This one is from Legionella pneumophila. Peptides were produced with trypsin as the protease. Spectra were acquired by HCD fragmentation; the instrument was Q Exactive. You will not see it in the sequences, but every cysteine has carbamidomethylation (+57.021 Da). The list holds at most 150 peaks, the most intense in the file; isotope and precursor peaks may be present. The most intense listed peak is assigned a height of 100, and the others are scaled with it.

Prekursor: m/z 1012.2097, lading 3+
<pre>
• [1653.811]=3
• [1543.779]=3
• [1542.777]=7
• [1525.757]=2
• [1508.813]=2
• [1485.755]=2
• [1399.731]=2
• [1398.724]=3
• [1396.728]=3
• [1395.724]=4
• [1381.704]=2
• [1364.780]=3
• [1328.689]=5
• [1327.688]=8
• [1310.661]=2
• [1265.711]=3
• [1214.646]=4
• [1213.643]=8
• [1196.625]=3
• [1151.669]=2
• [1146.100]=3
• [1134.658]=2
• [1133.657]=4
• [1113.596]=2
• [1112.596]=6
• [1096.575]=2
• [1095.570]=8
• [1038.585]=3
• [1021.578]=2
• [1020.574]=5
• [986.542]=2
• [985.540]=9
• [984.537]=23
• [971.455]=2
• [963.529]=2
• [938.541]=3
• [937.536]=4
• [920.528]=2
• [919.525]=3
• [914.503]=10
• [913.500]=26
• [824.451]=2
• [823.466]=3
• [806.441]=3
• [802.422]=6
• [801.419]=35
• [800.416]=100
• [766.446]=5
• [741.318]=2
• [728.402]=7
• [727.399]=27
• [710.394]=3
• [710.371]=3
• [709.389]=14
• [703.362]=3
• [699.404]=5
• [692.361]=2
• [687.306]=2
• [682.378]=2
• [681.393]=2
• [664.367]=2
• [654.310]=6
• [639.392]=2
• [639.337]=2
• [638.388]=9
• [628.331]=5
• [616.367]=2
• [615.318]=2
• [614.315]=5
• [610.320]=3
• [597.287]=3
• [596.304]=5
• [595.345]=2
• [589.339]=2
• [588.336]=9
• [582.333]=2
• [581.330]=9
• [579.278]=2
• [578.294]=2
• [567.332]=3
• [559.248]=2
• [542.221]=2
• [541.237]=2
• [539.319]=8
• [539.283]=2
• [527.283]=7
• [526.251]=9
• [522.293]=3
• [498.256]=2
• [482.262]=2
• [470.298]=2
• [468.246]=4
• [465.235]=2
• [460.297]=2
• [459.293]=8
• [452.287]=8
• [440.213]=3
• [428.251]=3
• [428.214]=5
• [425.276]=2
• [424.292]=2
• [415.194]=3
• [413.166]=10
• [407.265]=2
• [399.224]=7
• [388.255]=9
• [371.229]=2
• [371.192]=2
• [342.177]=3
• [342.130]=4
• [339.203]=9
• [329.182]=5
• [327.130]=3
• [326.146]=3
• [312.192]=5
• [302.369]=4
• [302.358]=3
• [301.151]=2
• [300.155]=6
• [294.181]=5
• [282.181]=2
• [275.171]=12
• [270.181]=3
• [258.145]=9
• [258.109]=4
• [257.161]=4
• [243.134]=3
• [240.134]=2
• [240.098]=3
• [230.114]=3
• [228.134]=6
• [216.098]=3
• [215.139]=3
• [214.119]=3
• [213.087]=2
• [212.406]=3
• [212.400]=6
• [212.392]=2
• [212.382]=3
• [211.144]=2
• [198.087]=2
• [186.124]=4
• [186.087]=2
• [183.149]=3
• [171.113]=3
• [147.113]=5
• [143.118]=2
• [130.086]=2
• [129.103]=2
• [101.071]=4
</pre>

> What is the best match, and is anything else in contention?
VGLEQSLPITINVQGSANTQALPDEAIQK (firm)

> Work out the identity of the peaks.
101.071: imm. Q, 129.103: a2, 130.086: y1-NH3, 143.118: GL-CO internal, 147.113: y1, 171.113: GL internal, 183.149: LP-CO internal, 186.087: QG internal, 186.124: NV-CO internal, 198.087: QS-H2O internal, 211.144: LP internal, 213.087: PD internal, 214.119: NV internal, 215.139: IT internal, 216.098: QS internal, 228.134: IN internal, 230.114: TQ internal, 240.098: EQ-H2O internal, 243.134: LE internal, 257.161: y2-H2O, 258.109: EQ internal, 258.145: y2-NH3, 270.181: b3, 275.171: y2, 282.181: ALP internal, 294.181: PIT-H2O internal, 300.155: GLE internal, 301.151: TQA internal, 312.192: PIT internal, 329.182: QSL internal, 342.130: PDE internal, 342.177: NVQ internal, 371.192: LEQ internal, 371.229: y3-NH3, 388.255: y3, 399.224: b4, 413.166: PDEA internal, 415.194: ANTQ internal, 425.276: LPIT internal, 428.214: GLEQ internal, 428.251: TINV internal, 459.293: y4, 460.297: y4 M+1, 526.251: PDEAI internal, 527.283: b5, 539.319: PITIN internal, 588.336: y5, 589.339: y5 M+1, 596.304: b6-H2O, 597.287: b6-NH3, 614.315: b6, 615.318: b6 M+1, 638.388: PITINV internal, 639.392: PITINV internal M+1, 654.310: PDEAIQ internal, 699.404: a7, 703.362: y6, 709.389: b7-H2O, 710.371: b7-NH3, 710.394: b7-H2O M+1, 727.399: b7, 728.402: b7 M+1, 800.416: y7, 801.419: y7 M+1, 802.422: y7 M+2, 806.441: b8-H2O, 824.451: b8, 913.500: y8, 914.503: y8 M+1, 919.525: b9-H2O, 920.528: b9-H2O M+1, 937.536: b9, 938.541: b9 M+1, 984.537: y9, 985.540: y9 M+1, 986.542: y9 M+2, 1020.574: b10-H2O, 1021.578: b10-H2O M+1, 1038.585: b10, 1095.570: y10-NH3, 1096.575: y10-NH3 M+1, 1112.596: y10, 1113.596: y10 M+1, 1133.657: b11-H2O, 1134.658: b11-H2O M+1, 1146.100: y22-NH3^2+, 1151.669: b11, 1196.625: y11-NH3, 1213.643: y11, 1214.646: y11 M+1, 1265.711: b12, 1310.661: y12-NH3, 1327.688: y12, 1328.689: y12 M+1, 1364.780: b13, 1381.704: y13-NH3, 1398.724: y13, 1399.731: y13 M+1, 1485.755: y14, 1525.757: y15-NH3, 1542.777: y15, 1543.779: y15 M+1, 1653.811: y16-NH3

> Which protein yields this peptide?
Protein BatD (JBK99_14040, A0AAN5Q5C9), residues 106 to 134; number of other genes with the same peptide: 2.